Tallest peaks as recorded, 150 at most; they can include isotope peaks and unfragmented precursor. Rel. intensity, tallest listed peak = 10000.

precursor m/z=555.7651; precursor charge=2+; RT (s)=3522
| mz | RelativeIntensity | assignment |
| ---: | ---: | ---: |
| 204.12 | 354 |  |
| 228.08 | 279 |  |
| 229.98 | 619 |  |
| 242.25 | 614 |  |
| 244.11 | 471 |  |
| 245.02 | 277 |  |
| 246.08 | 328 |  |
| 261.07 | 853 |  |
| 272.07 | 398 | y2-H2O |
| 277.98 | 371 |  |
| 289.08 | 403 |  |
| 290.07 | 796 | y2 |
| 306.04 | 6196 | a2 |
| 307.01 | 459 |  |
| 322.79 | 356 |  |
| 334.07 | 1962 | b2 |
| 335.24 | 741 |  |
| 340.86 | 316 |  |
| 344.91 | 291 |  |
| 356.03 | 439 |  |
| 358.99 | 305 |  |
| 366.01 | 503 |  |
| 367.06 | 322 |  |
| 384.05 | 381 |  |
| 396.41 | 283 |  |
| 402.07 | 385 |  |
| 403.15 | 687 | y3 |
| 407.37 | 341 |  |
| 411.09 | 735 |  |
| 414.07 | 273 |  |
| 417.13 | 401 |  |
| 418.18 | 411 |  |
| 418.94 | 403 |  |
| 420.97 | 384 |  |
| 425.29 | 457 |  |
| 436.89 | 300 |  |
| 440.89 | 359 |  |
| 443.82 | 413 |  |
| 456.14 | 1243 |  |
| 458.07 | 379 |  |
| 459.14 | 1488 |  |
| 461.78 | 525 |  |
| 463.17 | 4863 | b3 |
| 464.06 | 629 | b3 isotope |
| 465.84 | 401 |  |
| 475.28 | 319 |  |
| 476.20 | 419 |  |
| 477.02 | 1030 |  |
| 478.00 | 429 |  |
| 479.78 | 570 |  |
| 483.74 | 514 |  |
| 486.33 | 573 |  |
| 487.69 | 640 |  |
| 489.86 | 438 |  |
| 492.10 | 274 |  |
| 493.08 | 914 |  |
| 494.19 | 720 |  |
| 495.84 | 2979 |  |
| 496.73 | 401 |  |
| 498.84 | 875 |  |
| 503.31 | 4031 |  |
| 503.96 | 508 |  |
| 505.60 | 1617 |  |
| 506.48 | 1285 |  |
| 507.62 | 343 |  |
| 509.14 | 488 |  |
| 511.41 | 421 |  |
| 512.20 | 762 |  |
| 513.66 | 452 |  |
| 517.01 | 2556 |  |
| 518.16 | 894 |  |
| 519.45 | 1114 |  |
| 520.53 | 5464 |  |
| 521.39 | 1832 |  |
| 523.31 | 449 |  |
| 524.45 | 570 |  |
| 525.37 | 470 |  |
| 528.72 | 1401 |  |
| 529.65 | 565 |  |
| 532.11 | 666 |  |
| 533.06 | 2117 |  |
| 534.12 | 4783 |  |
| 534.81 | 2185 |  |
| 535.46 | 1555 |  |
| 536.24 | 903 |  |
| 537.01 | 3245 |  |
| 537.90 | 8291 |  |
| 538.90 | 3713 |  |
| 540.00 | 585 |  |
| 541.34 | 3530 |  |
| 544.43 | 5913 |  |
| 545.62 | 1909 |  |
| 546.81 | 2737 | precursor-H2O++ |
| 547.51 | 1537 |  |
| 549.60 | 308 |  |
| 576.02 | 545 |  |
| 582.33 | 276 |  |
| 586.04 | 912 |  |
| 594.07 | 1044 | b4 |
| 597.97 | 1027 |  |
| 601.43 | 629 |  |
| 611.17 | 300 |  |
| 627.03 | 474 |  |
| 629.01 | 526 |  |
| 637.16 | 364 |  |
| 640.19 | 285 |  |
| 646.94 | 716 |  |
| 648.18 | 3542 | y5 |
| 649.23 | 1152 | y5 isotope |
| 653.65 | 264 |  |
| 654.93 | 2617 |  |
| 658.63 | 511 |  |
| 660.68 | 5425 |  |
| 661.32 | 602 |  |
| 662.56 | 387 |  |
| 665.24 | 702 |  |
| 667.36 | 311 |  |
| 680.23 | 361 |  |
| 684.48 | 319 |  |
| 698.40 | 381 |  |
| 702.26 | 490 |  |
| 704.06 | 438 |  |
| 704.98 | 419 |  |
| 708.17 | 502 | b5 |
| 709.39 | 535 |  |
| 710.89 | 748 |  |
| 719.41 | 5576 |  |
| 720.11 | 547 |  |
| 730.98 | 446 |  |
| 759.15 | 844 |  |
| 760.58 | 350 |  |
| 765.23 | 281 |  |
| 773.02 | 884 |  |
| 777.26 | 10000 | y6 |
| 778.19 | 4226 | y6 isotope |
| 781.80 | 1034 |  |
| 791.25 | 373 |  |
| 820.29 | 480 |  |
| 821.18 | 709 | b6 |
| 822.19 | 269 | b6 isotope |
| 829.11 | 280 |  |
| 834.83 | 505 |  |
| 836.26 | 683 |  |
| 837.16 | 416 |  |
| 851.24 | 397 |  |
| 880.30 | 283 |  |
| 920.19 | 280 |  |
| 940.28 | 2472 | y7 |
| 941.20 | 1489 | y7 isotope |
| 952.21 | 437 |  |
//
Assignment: [Carbamidomethyl]-IYEMNLDR
Reliability: 0.85
Mods: carbamidomethylation on the N-terminus; Monoisotopic mass: 1109.5175 Da; Error: -1.7 ppm; Share of listed intensity explained: 25%; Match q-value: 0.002; Neutral mass: 1109.516 Da; Residues whose order the peaks leave open: D7-R8

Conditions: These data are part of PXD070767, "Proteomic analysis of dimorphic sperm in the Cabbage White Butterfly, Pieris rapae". Species: Pieris rapae rapae. Experimental condition: health: wild-caught adult male. The protease here was trypsin. Instrument = Orbitrap Fusion Lumos; fragmentation = CID. Fragments were measured at unit resolution, so match them within 0.5 m/z.